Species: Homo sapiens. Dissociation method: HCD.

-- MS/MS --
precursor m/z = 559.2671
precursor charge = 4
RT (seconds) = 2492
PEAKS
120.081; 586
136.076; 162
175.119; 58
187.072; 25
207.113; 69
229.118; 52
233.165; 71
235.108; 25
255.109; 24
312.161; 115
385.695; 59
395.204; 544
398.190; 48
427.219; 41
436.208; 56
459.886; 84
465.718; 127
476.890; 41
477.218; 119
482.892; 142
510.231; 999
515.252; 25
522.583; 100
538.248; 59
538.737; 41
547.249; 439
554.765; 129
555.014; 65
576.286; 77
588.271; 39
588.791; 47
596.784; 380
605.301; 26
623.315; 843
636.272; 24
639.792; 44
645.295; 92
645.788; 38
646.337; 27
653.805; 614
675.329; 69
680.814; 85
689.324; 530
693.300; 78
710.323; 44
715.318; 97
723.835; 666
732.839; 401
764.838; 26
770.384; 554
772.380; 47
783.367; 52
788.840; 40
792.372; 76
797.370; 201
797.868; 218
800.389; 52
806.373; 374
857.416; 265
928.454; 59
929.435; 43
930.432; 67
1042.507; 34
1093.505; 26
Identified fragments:
m/z 175.119: y1 +R
m/z 395.204: y3 +GY
m/z 510.231: y4 +D
m/z 623.315: y5 +I
m/z 312.161: y5++
m/z 770.384: y6 +F
m/z 385.695: y6++
m/z 857.416: y7 +S
m/z 928.454: y8 +A
m/z 930.432: b8
m/z 465.718: b8++
m/z 547.249: b9++ +Y
m/z 596.784: b10++ +V
m/z 398.190: b10+++
m/z 653.805: b11++ +N
m/z 436.208: b11+++
m/z 689.324: b12++ +A
m/z 459.886: b12+++
m/z 732.839: b13++ +S
m/z 806.373: b14++ +F
m/z 605.301: y5-H2O
m/z 538.248: b9-H2O++
m/z 538.737: b9-NH3++
m/z 588.271: b10-NH3++
m/z 645.295: b11-NH3++
m/z 680.814: b12-NH3++
m/z 723.835: b13-H2O++
m/z 797.370: b14-H2O++
m/z 797.868: b14-NH3++
m/z 554.765: precursor-H2O++++
m/z 555.014: precursor-NH3++++
m/z 187.072: int GE
m/z 207.113: int SF-CO
m/z 229.118: int ID
m/z 235.108: int SF
m/z 120.081: imm(F)
m/z 136.076: imm(Y)
Proposed peptides:
- KRGEENTDYVNASFIDGYR | confident, 99%
Molecular formula: C96H144N28O34
Explained intensity: 86%
Bond coverage: 10 of 18
Protein match: Receptor-type tyrosine-protein phosphatase alpha (PTPRA, P18433)
Species: Homo sapiens
Residues whose order the peaks leave open: K1-D8, G17-Y18